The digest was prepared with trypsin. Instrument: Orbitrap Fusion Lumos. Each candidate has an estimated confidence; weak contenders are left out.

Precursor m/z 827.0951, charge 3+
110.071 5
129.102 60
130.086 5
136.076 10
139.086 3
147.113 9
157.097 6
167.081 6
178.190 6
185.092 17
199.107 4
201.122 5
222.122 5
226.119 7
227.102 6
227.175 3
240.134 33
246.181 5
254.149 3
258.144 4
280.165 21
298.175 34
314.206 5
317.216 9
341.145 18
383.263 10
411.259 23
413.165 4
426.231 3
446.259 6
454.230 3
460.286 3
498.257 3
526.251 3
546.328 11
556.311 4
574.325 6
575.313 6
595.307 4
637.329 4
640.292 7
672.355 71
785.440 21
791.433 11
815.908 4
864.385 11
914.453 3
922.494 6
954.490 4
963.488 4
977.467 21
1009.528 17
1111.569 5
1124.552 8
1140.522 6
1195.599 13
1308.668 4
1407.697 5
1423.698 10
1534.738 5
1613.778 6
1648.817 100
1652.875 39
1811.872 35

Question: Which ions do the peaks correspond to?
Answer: immonium H 110.071, y1-18 129.102, y1-17 130.086, immonium Y 136.076, y1 147.113, int PS-28 157.097, int PS-18 167.081, int PS 185.092, int PE-28 199.107, int SI 201.122, int PQ 226.119, int PE 227.102, int IL 227.175, b2-18 240.134, b2 258.144, int PSI-18 280.165, int PSI 298.175, int SIL 314.206, y3 317.216, int PQD 341.145, int PSIL 411.259, int PEEG 413.165, y4 446.259, int PQDL 454.230, int PEEGL 526.251, int PSILY 574.325, int PQDLAD 640.292, y6 672.355, y7 785.440, y15-18^2+ 815.908, y8 922.494, y9 1009.528, y20^2+ 1111.569, y10 1124.552, y11 1195.599, y12 1308.668, y13 1423.698, y14-17 1534.738, y15 1648.817, y16 1811.872

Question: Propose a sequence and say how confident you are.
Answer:
#1 EKPSILYPQDLADSHLPEEGLK: 99%

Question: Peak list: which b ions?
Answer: b2.

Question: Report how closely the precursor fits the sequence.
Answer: Using the theoretical m/z of 827.0953, one obtains an error of -0.3 ppm.

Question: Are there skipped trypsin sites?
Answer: It has none.